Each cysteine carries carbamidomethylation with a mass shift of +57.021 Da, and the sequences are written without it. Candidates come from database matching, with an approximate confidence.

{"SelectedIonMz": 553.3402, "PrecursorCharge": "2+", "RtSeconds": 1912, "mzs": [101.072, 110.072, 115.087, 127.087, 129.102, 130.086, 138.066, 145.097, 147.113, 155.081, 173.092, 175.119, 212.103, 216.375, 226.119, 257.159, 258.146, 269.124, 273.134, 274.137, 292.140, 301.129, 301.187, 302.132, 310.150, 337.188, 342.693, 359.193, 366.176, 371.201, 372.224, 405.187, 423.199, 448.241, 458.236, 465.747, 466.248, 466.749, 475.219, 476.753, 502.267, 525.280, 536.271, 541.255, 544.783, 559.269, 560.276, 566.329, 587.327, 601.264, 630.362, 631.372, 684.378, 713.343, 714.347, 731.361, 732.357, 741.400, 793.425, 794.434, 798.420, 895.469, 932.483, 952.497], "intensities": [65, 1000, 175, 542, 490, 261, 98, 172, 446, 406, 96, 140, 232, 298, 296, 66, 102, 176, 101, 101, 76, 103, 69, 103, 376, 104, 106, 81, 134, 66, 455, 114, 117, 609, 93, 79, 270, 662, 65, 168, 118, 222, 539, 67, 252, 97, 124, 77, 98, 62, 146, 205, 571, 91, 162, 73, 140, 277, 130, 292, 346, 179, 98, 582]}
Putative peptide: KAVLVVHPDK (confidence 0.60) / something else (confidence 0.40)
Labelled peaks:
y1: 147.113
y3: 359.193
y1-H2O: 129.102
y1-NH3: 130.086
immonium H: 110.072
Probable co-eluting peptide: GPGPGGPGGAGVAR (2+, m/z 553.79): b2 155.081, y1 175.119, b3 212.103, b5 366.176, b6 423.199, y7 587.327, y8 684.378, y9 741.400, y10 798.420, y11 895.469, y12 952.497

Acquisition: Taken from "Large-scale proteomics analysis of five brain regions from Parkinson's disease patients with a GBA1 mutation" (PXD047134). The sample was obtained from Homo sapiens. Sample details: material: brain tissue; clinical group: idiopathic Parkinson's disease. enzyme=trypsin. The fragmentation method was HCD, and the measurements were made on Q Exactive HF.